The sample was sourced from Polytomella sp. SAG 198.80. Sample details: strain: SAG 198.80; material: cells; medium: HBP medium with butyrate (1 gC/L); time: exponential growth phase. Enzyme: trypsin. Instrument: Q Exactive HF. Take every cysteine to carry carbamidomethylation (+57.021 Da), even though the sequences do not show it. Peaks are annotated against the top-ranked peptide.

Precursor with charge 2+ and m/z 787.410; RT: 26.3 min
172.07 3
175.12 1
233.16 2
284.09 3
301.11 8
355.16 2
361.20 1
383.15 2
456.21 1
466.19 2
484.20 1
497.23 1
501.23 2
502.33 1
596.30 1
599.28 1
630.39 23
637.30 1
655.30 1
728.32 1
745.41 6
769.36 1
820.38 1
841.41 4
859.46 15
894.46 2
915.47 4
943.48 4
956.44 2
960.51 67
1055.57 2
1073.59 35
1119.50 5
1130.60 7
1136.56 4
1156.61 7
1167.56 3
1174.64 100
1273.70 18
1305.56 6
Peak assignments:
172.07  b2
175.12  y1
284.09  b3-NH3
301.11  b3
383.15  b4-NH3
484.20  b5-NH3
501.23  b5
502.33  y4
596.30  b6-H2O
630.39  y6
745.41  y7
859.46  y8
943.48  y9-NH3
960.51  y9
1055.57  y10-H2O
1073.59  y10
1174.64  y11
1273.70  y12
ID: GNEVTITNDGATILR (high)
Modifications: none | Formula: C65H112N20O25 | Matched intensity: 83% | Backbone bonds with an ion: 10 of 14 | Protein match: CCT-beta (PPAR00522_LOCUS9450, A0A7S0UYV1) | Residues: 58-72 | Order not shown by the fragments: G1-N2, G10-A11, T12-L14